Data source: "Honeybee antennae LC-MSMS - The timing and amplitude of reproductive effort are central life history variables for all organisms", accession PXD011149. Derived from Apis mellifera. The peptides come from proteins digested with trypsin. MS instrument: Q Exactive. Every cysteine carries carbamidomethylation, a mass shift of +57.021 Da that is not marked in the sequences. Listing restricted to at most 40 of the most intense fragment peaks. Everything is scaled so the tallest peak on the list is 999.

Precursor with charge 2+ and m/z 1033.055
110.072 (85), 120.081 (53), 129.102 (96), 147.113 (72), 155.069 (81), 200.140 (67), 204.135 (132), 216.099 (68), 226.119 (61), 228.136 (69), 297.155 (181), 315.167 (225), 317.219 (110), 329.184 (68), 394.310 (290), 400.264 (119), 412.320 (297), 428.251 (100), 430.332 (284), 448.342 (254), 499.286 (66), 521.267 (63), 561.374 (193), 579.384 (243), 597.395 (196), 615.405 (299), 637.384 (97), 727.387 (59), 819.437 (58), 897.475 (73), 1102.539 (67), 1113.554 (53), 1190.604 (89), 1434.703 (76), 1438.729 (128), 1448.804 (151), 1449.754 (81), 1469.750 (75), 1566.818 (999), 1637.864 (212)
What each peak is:
147.113,y(1)
204.135,y(2)
317.219,y(3)
1113.554,y(10)
1469.750,y(14)
1566.818,y(15)
1637.864,y(16)
819.437,y(16) 2+
315.167,b(3)
428.251,b(4)
499.286,b(5)
1190.604,b(12)
1434.703,b(14)
129.102,y(1)-H2O
297.155,b(3)-H2O
200.140,NI-CO internal
216.099,TN internal
226.119,APG internal
228.136,NI internal
329.184,TNI internal
Possible sequences:
1) VTNIAPGTVVTDMITNVLGK and a sodium ion in place of a proton (+21.982 Da), position not fixed by the fragments (0.90)
Protein match: Farnesol dehydrogenase (LOC412458, A0A7M7MPK3); Protein positions: 184-203; Organism: Apis mellifera; Measured neutral mass: 2064.095 Da